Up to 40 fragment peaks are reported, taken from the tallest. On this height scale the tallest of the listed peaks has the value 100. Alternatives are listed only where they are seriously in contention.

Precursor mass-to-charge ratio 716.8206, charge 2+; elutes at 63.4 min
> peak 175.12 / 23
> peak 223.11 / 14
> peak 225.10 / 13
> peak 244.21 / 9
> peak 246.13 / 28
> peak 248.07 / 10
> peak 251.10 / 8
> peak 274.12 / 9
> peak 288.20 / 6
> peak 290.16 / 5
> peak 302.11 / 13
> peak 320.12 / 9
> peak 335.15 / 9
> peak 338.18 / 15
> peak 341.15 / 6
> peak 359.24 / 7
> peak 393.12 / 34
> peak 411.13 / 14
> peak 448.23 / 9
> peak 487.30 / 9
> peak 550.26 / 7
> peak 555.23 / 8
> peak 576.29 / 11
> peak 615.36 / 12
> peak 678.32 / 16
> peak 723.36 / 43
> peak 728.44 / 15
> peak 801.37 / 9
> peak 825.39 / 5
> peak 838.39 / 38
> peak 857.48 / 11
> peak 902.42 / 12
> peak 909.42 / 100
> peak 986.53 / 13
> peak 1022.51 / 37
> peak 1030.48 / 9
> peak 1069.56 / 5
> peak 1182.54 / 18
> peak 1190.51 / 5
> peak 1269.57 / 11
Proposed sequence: YSC[+57.0215]IADFQLC[+57.0215]R (0.99)
Modified residues: carbamidomethylation on C3 and carbamidomethylation on C10
Calculated mass: 1431.6275 Da
Precursor error: -0.6 ppm
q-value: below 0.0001
Taxon: Entamoeba histolytica
Residues whose order the peaks leave open: none
Peak identities: y7 (909.42), y5 (723.36), y6 (838.39), y8 (1022.51), b3-H2O (393.12), internal-C[+57.0215]I-CO (246.13), y1 (175.12), y9 (1182.54), a2 (223.11), b3 (411.13), y10 (1269.57), y4 (576.29), internal-SC[+57.0215] (248.07), internal-C[+57.0215]I (274.12), y3 (448.23), y2 (335.15), b2 (251.10)
Likely also present: HSIPDQFSTM[+15.9949]EELQQALR, charge 3, m/z 716.01; its peaks: b2 (225.10), y2 (288.20), b3 (338.18), y3 (359.24), y4 (487.30), b5 (550.26), y5 (615.36), b6 (678.32), y6 (728.44), b7 (825.39), y7 (857.48), y8 (986.53)

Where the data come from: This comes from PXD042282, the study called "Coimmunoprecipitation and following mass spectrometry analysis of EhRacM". Sample from Entamoeba histolytica HM-1:IMSS. Recorded for this sample: strain: HM-1:IMSS; material: trophozoites; genotype: HA-EhRacM overexpression; treatment: DSP crosslinking; medium: BIS medium; extract: anti-HA co-immunoprecipitation eluate. Protease used: trypsin. Instrument for these spectra: Orbitrap Fusion Lumos.